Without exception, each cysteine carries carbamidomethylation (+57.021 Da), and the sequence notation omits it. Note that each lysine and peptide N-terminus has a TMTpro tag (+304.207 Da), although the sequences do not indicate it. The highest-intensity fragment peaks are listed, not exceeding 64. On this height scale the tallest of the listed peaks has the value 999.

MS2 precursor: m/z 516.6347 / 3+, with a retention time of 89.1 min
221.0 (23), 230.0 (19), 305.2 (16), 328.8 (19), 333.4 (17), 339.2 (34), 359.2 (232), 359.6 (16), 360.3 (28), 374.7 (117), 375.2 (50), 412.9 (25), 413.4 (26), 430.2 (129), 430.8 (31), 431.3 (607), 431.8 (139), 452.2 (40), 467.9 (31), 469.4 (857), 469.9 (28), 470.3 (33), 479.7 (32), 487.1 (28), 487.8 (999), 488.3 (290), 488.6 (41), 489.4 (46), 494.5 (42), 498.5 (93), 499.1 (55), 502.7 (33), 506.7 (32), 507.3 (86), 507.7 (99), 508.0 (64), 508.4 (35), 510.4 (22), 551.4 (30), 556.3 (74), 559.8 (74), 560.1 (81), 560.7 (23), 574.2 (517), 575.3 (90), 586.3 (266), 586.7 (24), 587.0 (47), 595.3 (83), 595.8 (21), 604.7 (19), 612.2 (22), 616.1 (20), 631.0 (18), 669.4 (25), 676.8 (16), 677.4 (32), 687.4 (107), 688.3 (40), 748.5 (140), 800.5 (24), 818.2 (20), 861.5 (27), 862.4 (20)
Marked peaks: 359.2 y3 +PSR, 430.2 y4 +A, 574.2 y6 +GS, 687.4 y7 +L, 800.5 y8 +L, 507.3 b2 +AM, 677.4 b4 +VA, 748.5 b5 +A, 374.7 b5 2+, 861.5 b6 +L, 431.3 b6 2+, 487.8 b7 2+ +L, 560.1 b9 2+ +GS, 595.3 b10 2+ +A, 586.3 b10-H2O 2+, 575.3 y6 iso1, 688.3 y7 iso1
Shortlist:
1) AMVAALLGSAPSR	0.99
PTMs: only the fixed ones; Formula: C61[13C]7H119N17[15N]2O19S; Bond coverage: 7 of 12; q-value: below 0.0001; Protein: UDP-N-acetylglucosamine 1-carboxyvinyltransferase (murA, A0A291Q9L6)

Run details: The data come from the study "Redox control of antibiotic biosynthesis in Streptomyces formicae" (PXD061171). The biological source of the sample is Streptomyces formicae. Sample conditions: material: whole-cell biomass; medium: SFM agar; time: 5 days growth. Proteolysis was carried out with trypsin. MS/MS on Orbitrap Eclipse, fragmentation by CID. Fragments were measured at unit resolution, so match them within 0.5 m/z.